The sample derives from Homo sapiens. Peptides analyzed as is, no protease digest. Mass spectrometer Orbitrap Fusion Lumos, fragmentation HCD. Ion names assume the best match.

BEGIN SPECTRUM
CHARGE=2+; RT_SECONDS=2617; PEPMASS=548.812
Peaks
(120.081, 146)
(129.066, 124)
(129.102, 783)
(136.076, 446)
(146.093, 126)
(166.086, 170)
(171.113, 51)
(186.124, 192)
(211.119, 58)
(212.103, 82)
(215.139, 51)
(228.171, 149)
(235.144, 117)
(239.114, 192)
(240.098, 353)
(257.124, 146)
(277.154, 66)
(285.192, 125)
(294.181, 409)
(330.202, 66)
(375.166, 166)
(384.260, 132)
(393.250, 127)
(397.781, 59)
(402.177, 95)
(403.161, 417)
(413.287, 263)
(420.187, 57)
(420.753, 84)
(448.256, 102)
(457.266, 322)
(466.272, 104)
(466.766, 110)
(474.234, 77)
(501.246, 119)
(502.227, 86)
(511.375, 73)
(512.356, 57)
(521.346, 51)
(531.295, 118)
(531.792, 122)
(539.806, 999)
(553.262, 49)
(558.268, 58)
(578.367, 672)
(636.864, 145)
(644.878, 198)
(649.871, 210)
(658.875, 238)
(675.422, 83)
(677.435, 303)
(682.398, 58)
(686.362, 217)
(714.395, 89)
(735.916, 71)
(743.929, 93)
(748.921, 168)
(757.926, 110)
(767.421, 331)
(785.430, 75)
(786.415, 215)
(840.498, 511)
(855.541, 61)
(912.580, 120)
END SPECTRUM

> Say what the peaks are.
- 120.081: imm. F
- 136.076: imm. Y
- 166.086: y_1
- 186.124: GK internal
- 228.171: KV internal
- 239.114: b_2-H2O
- 240.098: b_2-NH3
- 257.124: b_2
- 277.154: y_2-NH3
- 285.192: VGK internal
- 294.181: y_2
- 384.260: VGKV internal
- 393.250: y_3
- 402.177: b_3-H2O
- 403.161: b_3-NH3
- 413.287: GKVK internal
- 420.187: b_3
- 420.753: y_7++
- 448.256: YVGK internal
- 457.266: b_8-H2O++
- 466.272: b_8++
- 501.246: b_4-H2O
- 502.227: b_4-NH3
- 521.346: y_4
- 539.806: precursor-H2O++
- 558.268: b_5-H2O
- 578.367: y_5
- 677.435: y_6
- 686.362: b_6-H2O
- 785.430: b_7-H2O
- 786.415: b_7-NH3
- 840.498: y_7

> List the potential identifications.
QQYVGKVKF (99%)

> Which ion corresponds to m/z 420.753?
The peak at m/z 420.753 is assigned to y_7++, which represents the last 7 residues (YVGKVKF), charge 2+.

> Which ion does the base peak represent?
m/z 539.806 is labelled precursor-H2O++, which refers to the whole peptide after loss of water.